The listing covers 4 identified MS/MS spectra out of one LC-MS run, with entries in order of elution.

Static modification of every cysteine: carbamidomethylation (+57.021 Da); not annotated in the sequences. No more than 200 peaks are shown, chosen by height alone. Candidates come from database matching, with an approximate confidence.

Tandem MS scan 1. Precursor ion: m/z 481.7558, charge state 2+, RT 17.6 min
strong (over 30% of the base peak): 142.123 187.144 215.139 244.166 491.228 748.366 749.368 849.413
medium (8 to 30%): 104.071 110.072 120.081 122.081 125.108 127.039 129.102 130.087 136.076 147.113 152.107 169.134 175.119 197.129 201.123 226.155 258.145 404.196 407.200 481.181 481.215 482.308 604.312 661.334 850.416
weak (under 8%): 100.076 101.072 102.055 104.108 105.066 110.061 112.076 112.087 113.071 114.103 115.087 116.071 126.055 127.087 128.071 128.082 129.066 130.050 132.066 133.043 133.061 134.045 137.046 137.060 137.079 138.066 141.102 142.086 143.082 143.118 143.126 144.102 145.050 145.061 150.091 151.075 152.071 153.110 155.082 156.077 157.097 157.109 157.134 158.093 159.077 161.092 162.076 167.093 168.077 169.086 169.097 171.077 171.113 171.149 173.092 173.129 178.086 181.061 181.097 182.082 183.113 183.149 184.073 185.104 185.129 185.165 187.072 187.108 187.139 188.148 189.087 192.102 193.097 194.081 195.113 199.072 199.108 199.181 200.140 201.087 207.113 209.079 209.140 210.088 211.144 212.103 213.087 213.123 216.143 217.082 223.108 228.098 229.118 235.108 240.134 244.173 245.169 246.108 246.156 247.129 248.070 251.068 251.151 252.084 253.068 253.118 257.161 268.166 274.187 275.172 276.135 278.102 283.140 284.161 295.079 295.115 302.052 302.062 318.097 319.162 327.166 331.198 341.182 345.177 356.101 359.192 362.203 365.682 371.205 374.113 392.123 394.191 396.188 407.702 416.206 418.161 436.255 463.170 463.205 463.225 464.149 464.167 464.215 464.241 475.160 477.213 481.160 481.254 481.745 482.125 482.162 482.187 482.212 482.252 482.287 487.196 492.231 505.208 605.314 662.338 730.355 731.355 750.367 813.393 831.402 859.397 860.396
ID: LTSGLSCPK [very strong, 99%]
Molecular formula: C40H71N11O14S
Bonds covered: 8 of 8
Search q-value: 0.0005
Peak annotations: 129.102 y1-H2O, 130.087 y1-NH3, 133.043 immonium C(cam), 143.118 int. GL-CO, 145.061 int. SG, 147.113 y1, 161.092 int. TS-CO, 171.077 int. TS-H2O, 171.113 int. GL, 173.129 int. LS-CO, 183.113 int. LS-H2O, 187.144 a2, 188.148 a2 M+1, 189.087 int. TS, 197.129 b2-H2O, 201.123 int. LS, 215.139 b2, 216.143 b2 M+1, 226.155 y2-H2O, 228.098 int. TSG-H2O, 240.134 int. SGL-H2O, 244.166 y2, 245.169 y2 M+1, 246.108 int. TSG, 248.070 int. SC, 258.145 int. SGL, 284.161 b3-H2O, 331.198 a4, 341.182 b4-H2O, 345.177 int. SGLS, 359.192 b4, 365.682 y7-H2O²⁺, 404.196 y3, 416.206 y8-H2O²⁺, 491.228 y4, 492.231 y4 M+1, 604.312 y5, 605.314 y5 M+1, 661.334 y6, 662.338 y6 M+1, 730.355 y7-H2O, 731.355 y7-H2O M+1, 748.366 y7, 749.368 y7 M+1, 750.367 y7 M+2, 831.402 y8-H2O, 849.413 y8, 850.416 y8 M+1

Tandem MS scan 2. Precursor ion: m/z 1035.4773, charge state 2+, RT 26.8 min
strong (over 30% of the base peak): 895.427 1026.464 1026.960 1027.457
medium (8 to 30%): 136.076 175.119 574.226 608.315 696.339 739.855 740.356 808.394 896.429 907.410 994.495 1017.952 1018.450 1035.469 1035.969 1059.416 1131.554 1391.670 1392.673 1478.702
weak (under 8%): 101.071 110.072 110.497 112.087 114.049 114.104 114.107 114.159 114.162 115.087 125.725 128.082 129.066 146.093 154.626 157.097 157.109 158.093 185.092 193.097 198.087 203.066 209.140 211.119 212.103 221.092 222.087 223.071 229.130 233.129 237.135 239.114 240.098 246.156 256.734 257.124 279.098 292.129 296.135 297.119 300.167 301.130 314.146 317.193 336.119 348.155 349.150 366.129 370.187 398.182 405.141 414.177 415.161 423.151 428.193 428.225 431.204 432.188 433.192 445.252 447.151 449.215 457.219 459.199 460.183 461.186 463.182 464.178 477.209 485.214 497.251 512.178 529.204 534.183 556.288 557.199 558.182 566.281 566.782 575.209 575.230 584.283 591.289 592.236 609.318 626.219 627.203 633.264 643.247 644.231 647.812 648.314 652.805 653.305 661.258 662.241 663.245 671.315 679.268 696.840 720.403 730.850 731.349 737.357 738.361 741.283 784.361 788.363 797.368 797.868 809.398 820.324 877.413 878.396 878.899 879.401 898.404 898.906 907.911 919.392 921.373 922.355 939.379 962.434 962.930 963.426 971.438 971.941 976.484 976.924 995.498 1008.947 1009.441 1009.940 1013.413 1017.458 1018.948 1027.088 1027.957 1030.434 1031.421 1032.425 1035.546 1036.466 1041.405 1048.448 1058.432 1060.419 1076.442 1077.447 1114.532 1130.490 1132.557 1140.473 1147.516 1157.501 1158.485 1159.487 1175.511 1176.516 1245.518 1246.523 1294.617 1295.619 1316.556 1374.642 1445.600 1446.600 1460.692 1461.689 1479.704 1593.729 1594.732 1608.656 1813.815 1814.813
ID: QQGYDSPYHVSAEYQAAR [very strong, 99%]
Molecular formula: C90H128N26O31
Bonds covered: 17 of 17
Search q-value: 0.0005
Peak annotations: 101.071 a1, 110.072 immonium H, 112.087 immonium R-NH3, 136.076 immonium Y, 157.097 int. SP-CO, 157.109 y1-H2O, 158.093 y1-NH3, 175.119 y1, 185.092 int. SP, 193.097 int. GY-CO, 203.066 int. DS, 209.140 int. HV-CO, 221.092 int. GY, 229.130 a2, 237.135 int. HV, 239.114 b2-H2O, 240.098 b2-NH3, 246.156 y2, 257.124 b2, 279.098 int. YD, 292.129 int. YQ, 296.135 b3-H2O, 297.119 b3-NH3, 300.167 y3-NH3, 301.130 int. YH, 314.146 b3, 317.193 y3, 336.119 int. GYD, 348.155 int. SPY, 349.150 int. QGY, 366.129 int. YDS, 398.182 int. PYH, 423.151 int. GYDS, 428.225 y4-NH3, 445.252 y4, 449.215 a4, 459.199 b4-H2O, 460.183 b4-NH3, 461.186 b4-NH3 M+1, 463.182 int. YDSP, 464.178 int. QGYD, 477.209 b4, 485.214 int. SPYH, 497.251 int. PYHV, 566.281 y10²⁺, 566.782 y10²⁺ M+1, 574.226 b5-H2O, 575.209 b5-NH3, 575.230 b5-H2O M+1, 584.283 int. PYHVS, 591.289 y5-NH3, 592.236 b5, 608.315 y5, 609.318 y5 M+1, 647.812 y11²⁺, 648.314 y11²⁺ M+1, 661.258 b6-H2O, 662.241 b6-NH3, 663.245 b6-NH3 M+1, 679.268 b6, 696.339 y12²⁺, 696.840 y12²⁺ M+1, 730.850 y13-H2O²⁺, 731.349 y13-H2O²⁺ M+1, 737.357 y6, 738.361 y6 M+1, 739.855 y13²⁺, 740.356 y13²⁺ M+1, 788.363 y14-H2O²⁺, 797.368 y14²⁺, 797.868 y14²⁺ M+1, 808.394 y7, 809.398 y7 M+1, 877.413 y8-H2O, 878.396 y8-NH3, 878.899 y15²⁺, 879.401 y15²⁺ M+1, 895.427 y8, 896.429 y8 M+1, 898.404 y16-H2O²⁺, 898.906 y16-H2O²⁺ M+1, 907.410 y16²⁺, 907.911 y16²⁺ M+1, 921.373 b8-H2O, 922.355 b8-NH3, 939.379 b8, 962.434 y17-H2O²⁺, 962.930 y17-NH3²⁺, 963.426 y17-NH3²⁺ M+1, 971.438 y17²⁺, 971.941 y17²⁺ M+1, 976.484 y9-H2O, 994.495 y9, 995.498 y9 M+1, 1026.464 parent-H2O²⁺, 1026.960 parent-NH3²⁺, 1027.457 parent-NH3²⁺ M+1, 1027.957 parent-NH3²⁺ M+2, 1035.469 parent²⁺, 1035.969 parent²⁺ M+1, 1036.466 parent²⁺ M+2, 1048.448 a9, 1058.432 b9-H2O, 1059.416 b9-NH3, 1060.419 b9-NH3 M+1, 1076.442 b9, 1077.447 b9 M+1, 1114.532 y10-NH3, 1131.554 y10, 1132.557 y10 M+1, 1147.516 a10, 1157.501 b10-H2O, 1158.485 b10-NH3, 1159.487 b10-NH3 M+1, 1175.511 b10, 1176.516 b10 M+1, 1245.518 b11-NH3, 1246.523 b11-NH3 M+1, 1294.617 y11, 1295.619 y11 M+1, 1316.556 b12-NH3, 1374.642 y12-NH3, 1391.670 y12, 1392.673 y12 M+1, 1445.600 b13-NH3, 1446.600 b13-NH3 M+1, 1460.692 y13-H2O, 1461.689 y13-H2O M+1, 1478.702 y13, 1479.704 y13 M+1, 1593.729 y14, 1594.732 y14 M+1, 1608.656 b14-NH3, 1813.815 y16, 1814.813 y16 M+1

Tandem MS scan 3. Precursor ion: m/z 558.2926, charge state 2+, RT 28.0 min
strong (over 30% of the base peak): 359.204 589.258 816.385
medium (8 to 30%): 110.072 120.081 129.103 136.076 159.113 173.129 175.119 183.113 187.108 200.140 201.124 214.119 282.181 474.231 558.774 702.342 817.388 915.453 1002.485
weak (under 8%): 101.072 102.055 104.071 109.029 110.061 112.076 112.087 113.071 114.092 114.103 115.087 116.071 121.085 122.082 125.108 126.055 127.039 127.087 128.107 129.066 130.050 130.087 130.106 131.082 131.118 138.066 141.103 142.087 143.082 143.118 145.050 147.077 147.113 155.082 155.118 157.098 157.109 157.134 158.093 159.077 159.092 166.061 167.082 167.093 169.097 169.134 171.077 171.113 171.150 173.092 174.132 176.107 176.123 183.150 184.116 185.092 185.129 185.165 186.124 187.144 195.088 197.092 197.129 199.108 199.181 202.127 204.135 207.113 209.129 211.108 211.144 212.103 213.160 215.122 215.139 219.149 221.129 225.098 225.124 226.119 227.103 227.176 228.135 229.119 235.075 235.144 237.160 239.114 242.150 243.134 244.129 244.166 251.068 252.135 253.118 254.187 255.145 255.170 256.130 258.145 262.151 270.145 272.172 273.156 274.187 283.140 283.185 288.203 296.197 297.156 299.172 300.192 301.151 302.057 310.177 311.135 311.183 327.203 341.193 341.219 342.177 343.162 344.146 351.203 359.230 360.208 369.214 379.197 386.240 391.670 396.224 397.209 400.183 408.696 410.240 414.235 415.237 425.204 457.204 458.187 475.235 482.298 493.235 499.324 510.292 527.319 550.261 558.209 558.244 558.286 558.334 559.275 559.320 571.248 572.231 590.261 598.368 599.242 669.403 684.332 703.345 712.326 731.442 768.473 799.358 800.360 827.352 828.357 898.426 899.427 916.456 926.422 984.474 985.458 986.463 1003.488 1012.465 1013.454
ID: LSVNIDDPSR [very strong, 99%]
Molecular formula: C46H78N14O18
Bonds covered: 9 of 9
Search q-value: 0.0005
Peak annotations: 112.087 immonium R-NH3, 157.098 int. PS-CO, 157.109 y1-H2O, 158.093 y1-NH3, 159.113 int. SV-CO, 167.082 int. PS-H2O, 169.097 int. SV-H2O, 173.129 a2, 174.132 a2 M+1, 175.119 y1, 176.123 y1 M+1, 183.113 b2-H2O, 184.116 b2-H2O M+1, 185.092 int. PS, 186.124 int. VN-CO, 187.108 int. SV, 200.140 int. NI-CO, 201.124 b2, 202.127 b2 M+1, 214.119 int. VN, 215.122 int. VN M+1, 228.135 int. NI, 229.119 int. ID, 262.151 y2, 282.181 b3-H2O, 283.140 int. SVN-H2O, 283.185 b3-H2O M+1, 300.192 b3, 301.151 int. SVN, 327.203 int. VNI, 341.193 y3-H2O, 342.177 y3-NH3, 343.162 y6-NH3²⁺, 344.146 int. IDD, 359.204 y3, 360.208 y3 M+1, 386.240 a4, 396.224 b4-H2O, 397.209 b4-NH3, 400.183 y7-NH3²⁺, 408.696 y7²⁺, 414.235 b4, 415.237 b4 M+1, 457.204 y4-NH3, 458.187 int. NIDD, 474.231 y4, 475.235 y4 M+1, 493.235 y9-NH3²⁺, 499.324 a5, 510.292 b5-NH3, 527.319 b5, 558.286 parent²⁺, 571.248 y5-H2O, 572.231 y5-NH3, 589.258 y5, 590.261 y5 M+1, 684.332 y6-H2O, 702.342 y6, 703.345 y6 M+1, 799.358 y7-NH3, 800.360 y7-NH3 M+1, 816.385 y7, 817.388 y7 M+1, 898.426 y8-NH3, 899.427 y8-NH3 M+1, 915.453 y8, 916.456 y8 M+1, 984.474 y9-H2O, 985.458 y9-NH3, 986.463 y9-NH3 M+1, 1002.485 y9, 1003.488 y9 M+1

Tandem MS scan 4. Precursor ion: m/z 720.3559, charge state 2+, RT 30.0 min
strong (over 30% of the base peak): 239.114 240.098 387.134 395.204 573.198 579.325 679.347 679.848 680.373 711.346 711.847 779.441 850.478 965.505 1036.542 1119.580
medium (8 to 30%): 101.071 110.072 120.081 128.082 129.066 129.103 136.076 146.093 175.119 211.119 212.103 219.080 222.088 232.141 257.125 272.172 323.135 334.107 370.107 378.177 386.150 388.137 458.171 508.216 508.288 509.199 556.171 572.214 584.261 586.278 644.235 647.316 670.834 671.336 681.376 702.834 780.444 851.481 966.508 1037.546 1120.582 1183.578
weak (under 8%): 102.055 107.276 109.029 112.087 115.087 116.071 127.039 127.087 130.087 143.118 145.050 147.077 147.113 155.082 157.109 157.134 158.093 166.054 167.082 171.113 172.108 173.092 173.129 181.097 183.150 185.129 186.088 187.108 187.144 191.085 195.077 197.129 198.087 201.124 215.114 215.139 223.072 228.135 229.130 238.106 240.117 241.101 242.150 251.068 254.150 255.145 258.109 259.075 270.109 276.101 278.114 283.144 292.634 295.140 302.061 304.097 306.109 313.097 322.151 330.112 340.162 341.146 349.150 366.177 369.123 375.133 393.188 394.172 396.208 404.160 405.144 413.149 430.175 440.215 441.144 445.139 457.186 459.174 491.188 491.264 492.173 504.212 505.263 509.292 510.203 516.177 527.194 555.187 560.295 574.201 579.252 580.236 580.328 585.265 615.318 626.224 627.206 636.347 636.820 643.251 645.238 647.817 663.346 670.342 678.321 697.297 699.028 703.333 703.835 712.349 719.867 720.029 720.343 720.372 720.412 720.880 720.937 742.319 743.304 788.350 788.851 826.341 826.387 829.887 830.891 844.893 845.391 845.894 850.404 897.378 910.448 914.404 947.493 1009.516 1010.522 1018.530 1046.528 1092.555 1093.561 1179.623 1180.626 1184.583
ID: QQM(ox)ADAVTALYGR [very strong, 99%]
Molecular formula: C60H98N18O21S
Bonds covered: 11 of 12
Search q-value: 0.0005
Peak annotations: 101.071 a1, 112.087 immonium R-NH3, 136.076 immonium Y, 143.118 int. AV-CO, 155.082 int. TA-H2O, 157.109 y1-H2O, 157.134 int. AL-CO, 158.093 y1-NH3, 171.113 int. AV, 173.092 int. TA, 173.129 int. VT-CO, 175.119 y1, 185.129 int. AL, 191.085 int. M(ox)A-CO, 201.124 int. VT, 215.114 y2-NH3, 219.080 int. M(ox)A, 229.130 a2, 232.141 y2, 239.114 b2-H2O, 240.098 b2-NH3, 240.117 b2-H2O M+1, 241.101 b2-NH3 M+1, 257.125 b2, 258.109 int. ADA, 276.101 int. QM(ox), 334.107 int. M(ox)AD, 340.162 b3-CH4SO, 378.177 y3-NH3, 386.150 b3-H2O, 387.134 b3-NH3, 388.137 b3-NH3 M+1, 395.204 y3, 396.208 y3 M+1, 404.160 b3, 405.144 int. M(ox)ADA, 457.186 b4-H2O, 458.171 b4-NH3, 459.174 b4-NH3 M+1, 491.264 y4-NH3, 508.288 y4, 509.292 y4 M+1, 572.214 b5-H2O, 573.198 b5-NH3, 574.201 b5-NH3 M+1, 579.325 y5, 580.328 y5 M+1, 643.251 b6-H2O, 644.235 b6-NH3, 645.238 b6-NH3 M+1, 647.316 y12-H2O²⁺, 647.817 y12-H2O²⁺ M+1, 663.346 y6-NH3, 680.373 y6, 681.376 y6 M+1, 711.346 parent-H2O²⁺, 711.847 parent-H2O²⁺ M+1, 712.349 parent-H2O²⁺ M+2, 742.319 b7-H2O, 743.304 b7-NH3, 779.441 y7, 780.444 y7 M+1, 850.478 y8, 851.481 y8 M+1, 914.404 b9-H2O, 947.493 y9-H2O, 965.505 y9, 966.508 y9 M+1, 1018.530 y10-H2O, 1036.542 y10, 1037.546 y10 M+1, 1119.580 y11-CH4SO, 1120.582 y11-CH4SO M+1, 1183.578 y11, 1184.583 y11 M+1

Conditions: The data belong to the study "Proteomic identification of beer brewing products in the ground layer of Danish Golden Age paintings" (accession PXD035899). Canvas samples extracted in GuHCl/TCEP/CAA/Tris at 80°C, LysC then trypsin digestion, C18 stage-tip cleanup; nanoLC C18 77 min gradient, DDA on Q Exactive HF (pilot top12, main top10) or Q Exactive HF-X. The sample: material: painting ground layer (canvas). The proteins had been digested by trypsin. Instrument: Q Exactive HF (fragmentation by HCD).